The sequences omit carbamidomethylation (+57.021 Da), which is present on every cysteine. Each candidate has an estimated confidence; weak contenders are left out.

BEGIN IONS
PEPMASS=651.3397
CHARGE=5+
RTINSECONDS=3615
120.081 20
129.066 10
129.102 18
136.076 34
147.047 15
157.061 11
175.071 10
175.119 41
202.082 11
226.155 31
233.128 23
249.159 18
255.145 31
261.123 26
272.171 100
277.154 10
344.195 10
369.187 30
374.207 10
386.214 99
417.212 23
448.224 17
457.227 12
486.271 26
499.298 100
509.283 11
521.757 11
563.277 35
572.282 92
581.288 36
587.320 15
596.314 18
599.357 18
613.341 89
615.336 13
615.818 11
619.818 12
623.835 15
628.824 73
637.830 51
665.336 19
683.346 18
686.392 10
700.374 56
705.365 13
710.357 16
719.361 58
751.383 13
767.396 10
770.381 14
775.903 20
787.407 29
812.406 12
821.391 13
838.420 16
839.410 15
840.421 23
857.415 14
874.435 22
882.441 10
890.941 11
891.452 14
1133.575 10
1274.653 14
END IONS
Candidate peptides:
#1 EEIRHFTFTLYLETPKPYISSSNLNPR | very strong
Calculated monoisotopic mass: 3251.6615 Da | Share of listed intensity explained: 83% | Backbone bonds with an ion: 18 of 26 | Protein: Pregnancy-specific beta-1-glycoprotein 9 (PSG9, Q00887) | Protein positions: 133-159 | Protein's organism: Homo sapiens | Observed mass: 3251.662 Da | Residues whose order the peaks leave open: E1-H5, F8-T9, P15-Y18
Peak labels: y1 (175.119), y2 (272.171), y3 (386.214), y4 (499.298), y5 (613.341), y6 (700.374), y7 (787.407), y8 (874.435), b5 (665.336), b6 (812.406), b7^2 (457.227), b9^2 (581.288), b10 (1274.653), b10^2 (637.830), b11^2 (719.361), b12^2 (775.903), b13^2 (840.421), b14^2 (890.941), b18^2 (1133.575), y2-NH3 (255.145), y3-NH3 (369.187), y5-NH3 (596.314), y6-NH3 (683.346), y7-NH3 (770.381), y8-NH3 (857.415), b7-H2O^2 (448.224), b8-H2O^2 (521.757), b9-H2O^2 (572.282), b10-H2O^2 (628.824), b11-H2O^2 (710.357), b12-NH3^2 (767.396), b14-NH3^2 (882.441), int. SS-H2O (157.061), int. SS (175.071), int. SN (202.082), int. PK (226.155), int. PY-CO (233.128), int. LY-CO (249.159), int. PY (261.123), int. LY (277.154), int. PYI (374.207), int. PKPY (486.271), int. PKPYI (599.357), imm(F) (120.081), imm(Y) (136.076)

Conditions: organism=Homo sapiens. Protein digestion was performed with trypsin. Frag. method: HCD.